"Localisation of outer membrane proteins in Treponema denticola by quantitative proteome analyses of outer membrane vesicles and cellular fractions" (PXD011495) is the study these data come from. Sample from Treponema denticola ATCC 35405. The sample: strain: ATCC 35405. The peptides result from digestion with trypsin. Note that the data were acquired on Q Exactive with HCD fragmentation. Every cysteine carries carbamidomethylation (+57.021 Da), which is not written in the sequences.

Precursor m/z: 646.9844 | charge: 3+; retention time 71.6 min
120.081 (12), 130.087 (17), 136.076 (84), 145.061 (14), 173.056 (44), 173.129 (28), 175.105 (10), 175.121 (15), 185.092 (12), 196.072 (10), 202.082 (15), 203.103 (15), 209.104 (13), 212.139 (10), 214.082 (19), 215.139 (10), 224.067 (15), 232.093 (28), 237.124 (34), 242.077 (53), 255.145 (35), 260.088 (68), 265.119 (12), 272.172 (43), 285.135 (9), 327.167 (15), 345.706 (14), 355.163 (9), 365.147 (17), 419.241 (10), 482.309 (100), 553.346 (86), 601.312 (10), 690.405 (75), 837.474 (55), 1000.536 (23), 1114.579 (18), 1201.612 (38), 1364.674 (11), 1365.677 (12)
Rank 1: DGSITTYSNYFHAPIPR - 99%
Modified residues: none | Mass error: +2.2 ppm | Intensity explained: 89% | Protein match: Lipoprotein, putative (TDE_1072, Q73NT0) | Protein positions: 594-610 | Taxon: Treponema denticola | Observed mass: 1937.931 Da | Order not fixed by the main ion series: D1-G2, I4-T6, P14-I15
Ions assigned: 120.081 Imm-F, 136.076 Imm-Y, 145.061 a2, 173.056 b2, 175.121 y1, 185.092 TT-H2O internal, 202.082 SN internal, 203.103 TT internal, 209.104 HA internal, 215.139 IT internal, 232.093 a3, 237.124 TY-CO internal, 242.077 b3-H2O, 255.145 y2-NH3, 260.088 b3, 265.119 TY internal, 272.172 y2, 285.135 FH internal, 345.706 y6²⁺, 355.163 b4-H2O, 365.147 YSN internal, 419.241 y7²⁺, 482.309 y4, 553.346 y5, 601.312 y10²⁺, 690.405 y6, 837.474 y7, 1000.536 y8, 1114.579 y9, 1201.612 y10, 1364.674 y11, 1365.677 y11 13C